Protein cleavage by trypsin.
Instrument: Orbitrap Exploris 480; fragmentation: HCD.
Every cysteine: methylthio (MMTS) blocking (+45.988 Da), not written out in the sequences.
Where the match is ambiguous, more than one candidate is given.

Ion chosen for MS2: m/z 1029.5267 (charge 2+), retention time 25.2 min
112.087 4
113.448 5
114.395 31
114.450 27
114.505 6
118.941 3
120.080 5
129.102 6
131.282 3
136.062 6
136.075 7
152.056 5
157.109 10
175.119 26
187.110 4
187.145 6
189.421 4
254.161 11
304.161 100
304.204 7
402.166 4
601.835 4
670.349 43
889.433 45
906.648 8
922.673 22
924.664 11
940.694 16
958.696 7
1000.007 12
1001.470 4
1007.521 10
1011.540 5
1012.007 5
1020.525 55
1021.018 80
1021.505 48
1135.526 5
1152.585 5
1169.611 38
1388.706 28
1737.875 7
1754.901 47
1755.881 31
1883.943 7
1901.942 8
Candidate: RPVTTDLLASDSGVNIDER
How sure: strong
Mods: none; Chemical formula: C85H144N26O33; Calculated mass: 2057.0389 Da; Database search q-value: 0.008; Order taken from the database: V3-D6, L7-D11, S12-D17
Explained peaks: 112.087 immonium R-NH3; 157.109 y1-H2O+; 175.119 y1+; 254.161 b2+; 304.161 y2+; 402.166 y3-NH3+; 670.349 b6+; 889.433 y8+; 1020.525 precursor-H2O++; 1021.018 precursor-NH3++; 1152.585 b11-NH3+; 1169.611 b11+; 1388.706 y13+; 1737.875 b17-NH3+; 1754.901 b17+; 1883.943 b18+; 1901.942 y18+